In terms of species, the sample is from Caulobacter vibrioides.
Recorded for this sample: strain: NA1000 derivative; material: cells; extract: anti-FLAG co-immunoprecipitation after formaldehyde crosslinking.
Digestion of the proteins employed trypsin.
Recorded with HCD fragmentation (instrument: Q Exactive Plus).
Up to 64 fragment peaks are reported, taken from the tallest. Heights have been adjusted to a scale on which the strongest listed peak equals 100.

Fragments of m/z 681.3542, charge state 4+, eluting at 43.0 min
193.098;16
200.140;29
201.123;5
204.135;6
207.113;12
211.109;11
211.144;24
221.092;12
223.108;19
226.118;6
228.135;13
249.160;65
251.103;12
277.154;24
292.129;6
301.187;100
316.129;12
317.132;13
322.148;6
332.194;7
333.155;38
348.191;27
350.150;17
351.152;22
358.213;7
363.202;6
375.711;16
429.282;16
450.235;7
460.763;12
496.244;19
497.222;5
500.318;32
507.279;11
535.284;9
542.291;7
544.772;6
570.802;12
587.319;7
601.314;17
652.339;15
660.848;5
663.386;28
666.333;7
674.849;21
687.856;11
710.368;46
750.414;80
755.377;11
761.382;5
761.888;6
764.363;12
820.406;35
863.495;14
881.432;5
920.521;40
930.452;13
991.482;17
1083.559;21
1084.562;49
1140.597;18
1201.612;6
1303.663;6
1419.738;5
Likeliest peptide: LNKGDKGYDPLFAYGYGLSYAKPGK
Conf.: almost certain
Also possible: -
Monoisotopic mass: 2721.3803 Da | Error: +2.7 ppm | Cleavages seen: 16 of 24 | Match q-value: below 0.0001 | Source protein: Glucan 1,4-beta-glucosidase (CCNA_00839, A0A0H3C7X7) | Protein's organism: Caulobacter vibrioides | Neutral mass: 2721.388 Da
What each peak is:
internal-GY-CO: 193.098
a2: 200.140
internal-LS: 201.123
y2: 204.135
b2-NH3: 211.109
internal-PL: 211.144
internal-GY: 221.092
internal-SY-CO: 223.108
b2: 228.135
internal-SY: 251.103
internal-AYG: 292.129
y3: 301.187
y6(2+): 332.194
b7-H2O(2+): 348.191
internal-PLF: 358.213
internal-YAK: 363.202
y7(2+): 375.711
y4: 429.282
b12(3+): 450.235
y9(2+): 460.763
b9(2+): 496.244
y5: 500.318
y10(2+): 542.291
b10(2+): 544.772
y11(2+): 570.802
b11(2+): 601.314
y12(2+): 652.339
y6: 663.386
b12-NH3(2+): 666.333
b12(2+): 674.849
y13(2+): 687.856
b13(2+): 710.368
y7: 750.414
y14(2+): 761.382
y14(2+) 13C: 761.888
b15(2+): 820.406
y8: 863.495
y9: 920.521
b17(2+): 930.452
b9: 991.482
y11: 1140.597
b11: 1201.612
y12: 1303.663
b13: 1419.738